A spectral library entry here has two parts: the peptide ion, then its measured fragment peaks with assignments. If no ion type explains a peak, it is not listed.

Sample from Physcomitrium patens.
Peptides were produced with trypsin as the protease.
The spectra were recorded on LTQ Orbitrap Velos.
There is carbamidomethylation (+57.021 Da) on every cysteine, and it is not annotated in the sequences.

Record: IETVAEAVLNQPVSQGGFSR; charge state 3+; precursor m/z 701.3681
215.138|10 [a2]
243.130|22 [b2]
344.180|14 [b3]
371.192|14 [int VAEA]
425.239|12 [b4-18]
522.762|20 [y10-18^2]
523.261|68 [y5]
625.318|11 [b6-18]
643.325|17 [b6]
651.318|41 [y6]
696.355|42 [b7-18]
714.362|59 [b7]
738.350|286 [y7]
795.422|67 [b8-18]
813.432|64 [b8]
837.417|89 [y8]
916.449|38 [y9-18]
934.471|1000 [y9]
1045.499|62 [y10-17]
1062.529|85 [y10]
1159.547|76 [y11-17]
1168.602|53 [b11]
1176.573|152 [y11]
1289.651|74 [y12]
Assignment confidence: 99%

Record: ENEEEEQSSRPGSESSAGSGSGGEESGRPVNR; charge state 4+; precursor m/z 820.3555
226.082|14 [b2-18]
355.124|21 [b3-18]
373.135|14 [b3]
484.165|21 [b4-18]
785.442|12 [y7]
1200.466|83 [b10-18]
1301.614|61 [y13]
1388.641|60 [y14]
1445.669|265 [y15]
1516.712|136 [y16]
1603.739|140 [y17]
1690.769|156 [y18]
2060.928|74 [y22]
2217.022|89 [y23]
2304.050|234 [y24]
2391.083|678 [y25]
2502.128|105 [y26-17]
2519.141|667 [y26]
2630.167|162 [y27-18]
2648.183|860 [y27]
2759.209|183 [y28-18]
2777.225|1000 [y28]
2906.267|726 [y29]
3017.300|124 [y30-18]
3035.310|631 [y30]
Assignment confidence: 99%

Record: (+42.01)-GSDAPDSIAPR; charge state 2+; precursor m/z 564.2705
175.119|58 [y1]
284.088|74 [b3-18]
302.098|77 [b3]
543.324|196 [y5]
658.357|194 [y6]
755.404|1000 [y7]
826.443|104 [y8]
Assignment confidence: 99%